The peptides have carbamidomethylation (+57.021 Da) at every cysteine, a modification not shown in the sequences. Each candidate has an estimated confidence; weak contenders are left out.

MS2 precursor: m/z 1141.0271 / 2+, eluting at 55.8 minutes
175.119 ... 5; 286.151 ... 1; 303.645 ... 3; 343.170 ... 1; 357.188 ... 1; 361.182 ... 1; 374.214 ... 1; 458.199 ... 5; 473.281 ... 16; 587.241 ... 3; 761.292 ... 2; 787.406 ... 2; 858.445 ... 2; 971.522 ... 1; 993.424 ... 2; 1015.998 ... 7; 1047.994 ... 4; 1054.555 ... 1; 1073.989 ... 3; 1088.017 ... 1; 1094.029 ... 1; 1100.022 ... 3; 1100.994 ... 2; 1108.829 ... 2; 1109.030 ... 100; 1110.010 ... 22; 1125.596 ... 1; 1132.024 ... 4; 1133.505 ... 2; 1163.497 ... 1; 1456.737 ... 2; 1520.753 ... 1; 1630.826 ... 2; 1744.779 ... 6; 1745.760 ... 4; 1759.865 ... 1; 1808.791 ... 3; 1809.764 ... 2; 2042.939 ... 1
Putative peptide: ADRDESSPYAAM[Oxidation]LAAQDVAQR
Confidence: 99%
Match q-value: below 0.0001
Species: Homo sapiens
Measured neutral mass: 2280.040 Da
Order not fixed by the main ion series: A1-D2, P8-A11, A15-D17, A19-Q20
Fragment ions:
175.119 ... 5 y1; 286.151 ... 1 y2-NH3; 303.645 ... 3 unknown; 343.170 ... 1 b3; 357.188 ... 1 y3-NH3; 361.182 ... 1 unknown; 374.214 ... 1 y3; 458.199 ... 5 b4; 473.281 ... 16 y4; 587.241 ... 3 b5; 761.292 ... 2 unknown; 787.406 ... 2 y7; 858.445 ... 2 y8; 971.522 ... 1 y9; 993.424 ... 2 unknown; 1015.998 ... 7 y19-CH4SO 2+; 1047.994 ... 4 y19 2+; 1054.555 ... 1 unknown; 1073.989 ... 3 unknown; 1088.017 ... 1 unknown; 1094.029 ... 1 unknown; 1100.022 ... 3 unknown; 1100.994 ... 2 unknown; 1108.829 ... 2 unknown; 1109.030 ... 100 precursor-CH4SO 2+; 1110.010 ... 22 unknown; 1125.596 ... 1 y11-CH4SO; 1132.024 ... 4 precursor-H2O 2+; 1133.505 ... 2 unknown; 1163.497 ... 1 b11; 1456.737 ... 2 unknown; 1520.753 ... 1 y14; 1630.826 ... 2 y16-CH4SO; 1744.779 ... 6 b17-CH4SO; 1745.760 ... 4 unknown; 1759.865 ... 1 y17-CH4SO; 1808.791 ... 3 b17; 1809.764 ... 2 unknown; 2042.939 ... 1 b20-CH4SO

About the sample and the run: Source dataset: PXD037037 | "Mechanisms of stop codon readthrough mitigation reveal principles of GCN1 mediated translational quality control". The study's record names Caenorhabditis elegans and Homo sapiens. The protease here was trypsin. Spectra were acquired by HCD fragmentation; the instrument was Q Exactive HF.